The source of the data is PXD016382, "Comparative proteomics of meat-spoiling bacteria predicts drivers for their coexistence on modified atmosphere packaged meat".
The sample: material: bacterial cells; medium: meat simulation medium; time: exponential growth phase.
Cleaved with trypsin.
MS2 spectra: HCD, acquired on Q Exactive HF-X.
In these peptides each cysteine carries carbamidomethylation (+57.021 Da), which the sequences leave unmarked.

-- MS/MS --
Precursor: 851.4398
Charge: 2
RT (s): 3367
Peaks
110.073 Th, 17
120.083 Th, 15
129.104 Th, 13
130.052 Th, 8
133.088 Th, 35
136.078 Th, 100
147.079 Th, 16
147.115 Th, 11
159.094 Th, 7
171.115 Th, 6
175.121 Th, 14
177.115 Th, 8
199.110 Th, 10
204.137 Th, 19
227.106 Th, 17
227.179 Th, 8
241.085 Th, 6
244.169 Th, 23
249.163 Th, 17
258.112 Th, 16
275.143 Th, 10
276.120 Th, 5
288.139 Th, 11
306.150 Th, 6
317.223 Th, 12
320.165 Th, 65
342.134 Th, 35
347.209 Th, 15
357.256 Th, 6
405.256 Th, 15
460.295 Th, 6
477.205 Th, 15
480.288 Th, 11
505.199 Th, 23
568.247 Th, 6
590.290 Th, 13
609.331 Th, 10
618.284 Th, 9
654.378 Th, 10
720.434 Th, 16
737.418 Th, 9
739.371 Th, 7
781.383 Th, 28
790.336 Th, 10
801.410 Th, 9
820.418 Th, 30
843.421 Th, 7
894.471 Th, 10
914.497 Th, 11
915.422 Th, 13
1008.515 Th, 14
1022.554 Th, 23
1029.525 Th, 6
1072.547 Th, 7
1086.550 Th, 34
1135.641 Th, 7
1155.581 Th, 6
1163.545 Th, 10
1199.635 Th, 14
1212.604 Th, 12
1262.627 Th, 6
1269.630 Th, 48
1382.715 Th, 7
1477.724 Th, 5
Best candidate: VGYIGGFNIGDEYLGK
Probability: 99%
Modifications: none
Elemental formula: C79H116N18O24
Explained intensity: 38%
Backbone bonds with an ion: 12 of 15
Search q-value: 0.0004
Taxon: Carnobacterium divergens
Neutral mass: 1700.865 Da
Residues the ladder does not order: V1-Y3, G10-D11
Interpreted peaks:
120.083 imm F
129.104 a2+
136.078 imm Y
147.115 y1+
204.137 y2+
317.223 y3+
320.165 b3+
480.288 y4+
609.331 y5+
781.383 y7+
894.471 y8+
1008.515 y9+
1155.581 y10+
1212.604 y11+
1269.630 y12+
1382.715 y13+